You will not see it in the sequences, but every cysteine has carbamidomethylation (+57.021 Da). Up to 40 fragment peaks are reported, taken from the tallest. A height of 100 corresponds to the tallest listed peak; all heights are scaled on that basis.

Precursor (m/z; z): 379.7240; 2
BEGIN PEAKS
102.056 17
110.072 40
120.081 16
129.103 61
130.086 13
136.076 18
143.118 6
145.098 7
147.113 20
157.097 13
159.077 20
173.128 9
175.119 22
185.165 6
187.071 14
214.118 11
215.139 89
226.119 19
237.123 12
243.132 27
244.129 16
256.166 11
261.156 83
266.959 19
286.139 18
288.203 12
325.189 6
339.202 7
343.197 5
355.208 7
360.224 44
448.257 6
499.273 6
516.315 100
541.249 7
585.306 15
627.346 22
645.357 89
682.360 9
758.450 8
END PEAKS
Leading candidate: IEGVVNK
Certainty: 99%
Next best: -
Modifications: none | Formula: C33H59N9O11 | Mass error: +0.1 ppm | Organism: Trypanosoma brucei | Measured neutral mass: 757.433 Da
Annotation: 102.056 imm E | 129.103 y(1)-H2O | 130.086 y(1)-NH3 | 147.113 y(1) | 157.097 internal GV | 159.077 internal EG-CO | 187.071 internal EG | 214.118 internal VN | 215.139 a(2) | 243.132 b(2) | 244.129 y(2)-NH3 | 256.166 internal GVV | 261.156 y(2) | 286.139 internal EGV | 343.197 y(3)-NH3 | 360.224 y(3) | 516.315 y(5) | 627.346 y(6)-H2O | 645.357 y(6)

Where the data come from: Organism(s): Trypanosoma brucei. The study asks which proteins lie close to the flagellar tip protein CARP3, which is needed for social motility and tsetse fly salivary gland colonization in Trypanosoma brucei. Sample conditions: material: cells; time: bloodstream form. Digested with trypsin. MS used: Q Exactive. Fragments with a clear isotope pattern were recalculated as singly charged ions.